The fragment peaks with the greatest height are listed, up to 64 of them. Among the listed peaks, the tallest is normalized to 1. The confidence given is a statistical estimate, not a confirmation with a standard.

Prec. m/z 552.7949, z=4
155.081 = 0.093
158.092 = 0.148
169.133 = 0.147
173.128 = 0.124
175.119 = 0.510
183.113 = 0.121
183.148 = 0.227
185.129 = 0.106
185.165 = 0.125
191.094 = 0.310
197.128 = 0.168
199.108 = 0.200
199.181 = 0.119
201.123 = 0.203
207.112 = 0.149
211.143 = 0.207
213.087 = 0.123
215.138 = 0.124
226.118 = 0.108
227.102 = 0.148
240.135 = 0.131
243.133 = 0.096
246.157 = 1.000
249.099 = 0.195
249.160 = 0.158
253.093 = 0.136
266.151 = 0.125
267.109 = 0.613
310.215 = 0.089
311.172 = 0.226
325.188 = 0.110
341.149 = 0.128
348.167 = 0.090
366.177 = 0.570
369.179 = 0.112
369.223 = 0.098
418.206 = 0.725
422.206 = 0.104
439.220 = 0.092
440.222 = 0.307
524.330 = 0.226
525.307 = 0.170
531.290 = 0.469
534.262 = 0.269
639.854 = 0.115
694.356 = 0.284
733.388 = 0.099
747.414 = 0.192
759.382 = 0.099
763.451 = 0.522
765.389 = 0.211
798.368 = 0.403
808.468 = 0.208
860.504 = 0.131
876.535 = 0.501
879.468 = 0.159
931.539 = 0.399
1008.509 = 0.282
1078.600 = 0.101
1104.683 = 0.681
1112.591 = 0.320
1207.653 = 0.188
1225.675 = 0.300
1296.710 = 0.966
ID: EHVPGRPLPEIAFAYLGDAR 99%
Monoisotopic mass: 2207.1487 Da | Intensity explained: 53% | Bonds covered: 11 of 19 | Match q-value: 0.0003 | Protein: Ornithine carbamoyltransferase (argF, A0ABY3YWB8) | Residues whose order the peaks leave open: E1-H2, P4-E10, G17-D18
Interpreted peaks: 246.16 is y2; 1296.71 is b12; 418.21 is y4; 267.11 is b2; 366.18 is b3; 175.12 is y1; 531.29 is y5; 1112.59 is b10; 1225.68 is b11; 694.36 is y6; 183.15 is internal-PL-CO; 765.39 is y7; 211.14 is internal-PL; 199.11 is internal-PE-CO; 249.10 is b2-H2O; 1207.65 is b11-H2O; 197.13 is internal-VP; 158.09 is y1-NH3; 227.10 is internal-PE; 169.13 is internal-VP-CO; 266.15 is y5(2+); 215.14 is internal-EI-CO; 639.85 is b12-H2O(2+); 185.13 is internal-IA; 243.13 is internal-EI; 155.08 is internal-PG; 348.17 is b3-H2O

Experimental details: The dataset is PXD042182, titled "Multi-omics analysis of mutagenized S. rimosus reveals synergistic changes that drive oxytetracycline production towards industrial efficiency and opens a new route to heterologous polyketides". In terms of species, the sample is from Streptomyces rimosus subsp. rimosus. The sample: material: cells. Enzymatic digestion was performed using trypsin. Acquisition was done on Q Exactive HF. Fragment peaks have been charge-reduced to 1+ wherever their charge could be determined.